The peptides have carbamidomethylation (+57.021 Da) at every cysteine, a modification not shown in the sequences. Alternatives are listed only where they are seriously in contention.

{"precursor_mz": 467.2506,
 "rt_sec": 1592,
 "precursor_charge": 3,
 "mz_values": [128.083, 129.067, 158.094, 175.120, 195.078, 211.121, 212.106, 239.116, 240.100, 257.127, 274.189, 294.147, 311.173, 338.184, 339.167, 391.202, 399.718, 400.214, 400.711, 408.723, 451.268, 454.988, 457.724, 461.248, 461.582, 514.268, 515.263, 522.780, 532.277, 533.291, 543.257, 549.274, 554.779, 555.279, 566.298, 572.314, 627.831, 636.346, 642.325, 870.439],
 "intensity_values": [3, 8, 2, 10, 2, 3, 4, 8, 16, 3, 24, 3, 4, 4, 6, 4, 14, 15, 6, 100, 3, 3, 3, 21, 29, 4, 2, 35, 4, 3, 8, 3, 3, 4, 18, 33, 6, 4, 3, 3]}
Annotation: 175.12 (y_1) | 274.19 (y_2) | 532.28 (y_4) | 408.72 (y_6^2) | 522.78 (y_8^2) | 572.31 (y_9^2) | 636.35 (y_10^2) | 257.13 (b_2) | 158.09 (y_1-NH3) | 514.27 (y_4-H2O) | 399.72 (y_6-H2O^2) | 400.21 (y_6-NH3^2) | 457.72 (y_7-NH3^2) | 627.83 (y_10-NH3^2) | 239.12 (b_2-H2O) | 240.10 (b_2-NH3) | 338.18 (b_3-H2O) | 339.17 (b_3-NH3) | 451.27 (b_4-H2O) | 566.30 (b_5-H2O) | 554.78 (b_9-H2O^2) | 461.25 (p-H2O^3) | 543.26 (int. QREE) | 461.58 (p-H2O^3 iso1)
Possible identities: {"QQVLDQREEVR": "very strong"}
PTMs: none
Molecular formula: C57H98N20O21
Theoretical neutral mass: 1398.7215 Da
Neutral mass: 1398.730 Da

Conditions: Taxonomy: Homo sapiens. Dissociation method: HCD.